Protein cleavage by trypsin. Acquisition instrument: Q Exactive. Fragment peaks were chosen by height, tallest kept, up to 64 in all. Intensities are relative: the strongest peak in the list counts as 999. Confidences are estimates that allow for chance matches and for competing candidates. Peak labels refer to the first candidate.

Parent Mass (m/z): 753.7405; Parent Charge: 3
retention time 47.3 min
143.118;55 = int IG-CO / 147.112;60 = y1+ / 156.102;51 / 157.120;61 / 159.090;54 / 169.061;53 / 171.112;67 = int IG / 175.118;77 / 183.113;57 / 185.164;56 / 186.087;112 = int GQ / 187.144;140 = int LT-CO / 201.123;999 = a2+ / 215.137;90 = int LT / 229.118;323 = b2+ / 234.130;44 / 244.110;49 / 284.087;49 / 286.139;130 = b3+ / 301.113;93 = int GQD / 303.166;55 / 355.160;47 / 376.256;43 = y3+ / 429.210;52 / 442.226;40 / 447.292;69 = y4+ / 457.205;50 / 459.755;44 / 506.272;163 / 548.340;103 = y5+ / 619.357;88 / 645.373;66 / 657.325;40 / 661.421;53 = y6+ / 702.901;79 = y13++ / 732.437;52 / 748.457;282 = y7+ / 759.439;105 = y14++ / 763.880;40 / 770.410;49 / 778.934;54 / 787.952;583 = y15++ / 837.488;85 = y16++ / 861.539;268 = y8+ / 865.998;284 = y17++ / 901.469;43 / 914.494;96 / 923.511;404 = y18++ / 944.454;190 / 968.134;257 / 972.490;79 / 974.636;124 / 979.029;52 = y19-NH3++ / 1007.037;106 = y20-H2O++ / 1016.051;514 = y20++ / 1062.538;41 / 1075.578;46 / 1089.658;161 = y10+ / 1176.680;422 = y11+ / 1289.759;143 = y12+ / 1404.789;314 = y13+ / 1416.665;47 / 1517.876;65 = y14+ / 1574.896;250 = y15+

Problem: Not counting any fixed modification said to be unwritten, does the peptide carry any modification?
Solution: Negative.

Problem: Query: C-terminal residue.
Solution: Lysine (K)

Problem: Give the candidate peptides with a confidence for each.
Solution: DIGQDGVGLDLSDILSLTATKK
Match probability: 0.99
Lower-ranked matches: none

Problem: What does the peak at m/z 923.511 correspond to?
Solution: m/z 923.511 corresponds to y18++, i.e. the last 18 residues (DGVGLDLSDILSLTATKK), charge 2+.

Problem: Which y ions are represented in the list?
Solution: y1, y3, y4, y5, y6, y7, y8, y10, y11, y12, y13, y14, y15, y16, y17, y18 and y20.

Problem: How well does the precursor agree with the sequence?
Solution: Error in ppm: -0.4 (calculated m/z 753.7408).